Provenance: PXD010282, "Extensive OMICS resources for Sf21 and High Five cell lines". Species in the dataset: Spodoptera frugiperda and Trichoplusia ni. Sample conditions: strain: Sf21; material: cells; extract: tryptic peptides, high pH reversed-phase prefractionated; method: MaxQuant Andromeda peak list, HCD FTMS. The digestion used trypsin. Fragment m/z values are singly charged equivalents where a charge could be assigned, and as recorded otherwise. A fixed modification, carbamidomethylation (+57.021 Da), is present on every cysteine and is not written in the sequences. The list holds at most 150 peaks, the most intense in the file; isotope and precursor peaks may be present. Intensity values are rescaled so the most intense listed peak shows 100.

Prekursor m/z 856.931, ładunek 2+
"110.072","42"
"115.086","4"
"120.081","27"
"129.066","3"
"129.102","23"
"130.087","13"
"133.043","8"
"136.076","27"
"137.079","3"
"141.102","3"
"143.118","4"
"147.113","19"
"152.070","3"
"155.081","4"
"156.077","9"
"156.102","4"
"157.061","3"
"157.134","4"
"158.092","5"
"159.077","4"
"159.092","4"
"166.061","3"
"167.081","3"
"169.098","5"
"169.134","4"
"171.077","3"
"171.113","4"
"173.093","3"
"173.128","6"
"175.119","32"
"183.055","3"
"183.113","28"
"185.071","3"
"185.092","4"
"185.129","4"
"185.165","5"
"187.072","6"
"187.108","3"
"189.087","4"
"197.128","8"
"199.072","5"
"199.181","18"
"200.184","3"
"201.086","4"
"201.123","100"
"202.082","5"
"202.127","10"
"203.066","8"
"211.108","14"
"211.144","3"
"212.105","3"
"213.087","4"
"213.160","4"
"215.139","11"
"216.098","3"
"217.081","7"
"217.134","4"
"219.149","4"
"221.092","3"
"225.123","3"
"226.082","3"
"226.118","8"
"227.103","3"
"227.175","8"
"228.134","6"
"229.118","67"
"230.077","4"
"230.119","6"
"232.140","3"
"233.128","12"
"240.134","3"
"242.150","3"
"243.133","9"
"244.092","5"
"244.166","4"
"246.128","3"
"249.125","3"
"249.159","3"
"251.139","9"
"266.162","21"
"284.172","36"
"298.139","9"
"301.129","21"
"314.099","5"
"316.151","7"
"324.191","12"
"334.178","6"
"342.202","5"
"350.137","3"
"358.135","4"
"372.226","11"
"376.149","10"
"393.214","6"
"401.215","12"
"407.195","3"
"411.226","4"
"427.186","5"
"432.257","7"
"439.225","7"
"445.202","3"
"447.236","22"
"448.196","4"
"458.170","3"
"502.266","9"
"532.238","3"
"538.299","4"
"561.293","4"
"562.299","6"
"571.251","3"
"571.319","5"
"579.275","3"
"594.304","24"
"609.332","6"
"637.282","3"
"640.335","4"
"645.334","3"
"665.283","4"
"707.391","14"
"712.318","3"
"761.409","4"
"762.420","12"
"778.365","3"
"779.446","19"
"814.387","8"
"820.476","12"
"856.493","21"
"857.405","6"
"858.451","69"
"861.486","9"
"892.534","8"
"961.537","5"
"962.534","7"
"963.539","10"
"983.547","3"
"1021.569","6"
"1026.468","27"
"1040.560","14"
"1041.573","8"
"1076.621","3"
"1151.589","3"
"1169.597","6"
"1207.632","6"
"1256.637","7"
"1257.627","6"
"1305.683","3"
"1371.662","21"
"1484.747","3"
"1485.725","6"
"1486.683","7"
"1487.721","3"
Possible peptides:
* EVLDSEGYLLFYHK (99%)
Modified residues: none | Chemical formula: C81H117N17O24 | Intensity explained: 50% | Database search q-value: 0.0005 | Residues the ladder does not order: E1-V2
Annotated peaks: H immonium = 110.072 | F immonium = 120.081 | y1-H2O = 129.102 | y1-NH3 = 130.087 | Y immonium = 136.076 | Y immonium isotope = 137.079 | y1 = 147.113 | int EG-CO = 159.077 | int VL-CO = 185.165 | int EG = 187.072 | int SE-CO = 189.087 | int SE-H2O = 199.072 | int LL-CO = 199.181 | int LL-CO isotope = 200.184 | a2 = 201.123 | a2 isotope = 202.127 | int DS = 203.066 | b2-H2O = 211.108 | int VL = 213.160 | int SE = 217.081 | int GY = 221.092 | int LL = 227.175 | b2 = 229.118 | b2 isotope = 230.119 | y2-H2O = 266.162 | y2 = 284.172 | int LDS-H2O = 298.139 | int YH = 301.129 | int LDS = 316.151 | b3-H2O = 324.191 | int GYL = 334.178 | b3 = 342.202 | int EGY = 350.137 | b4-H2O = 439.225 | y3 = 447.236 | int FYH = 448.196 | y4 = 594.304 | y5 = 707.391 | b7-H2O = 712.318 | y6 = 820.476 | y7 = 983.547 | y8 = 1040.560 | y9-H2O = 1151.589 | y9 = 1169.597 | y10 = 1256.637 | y11 = 1371.662 | y12 = 1484.747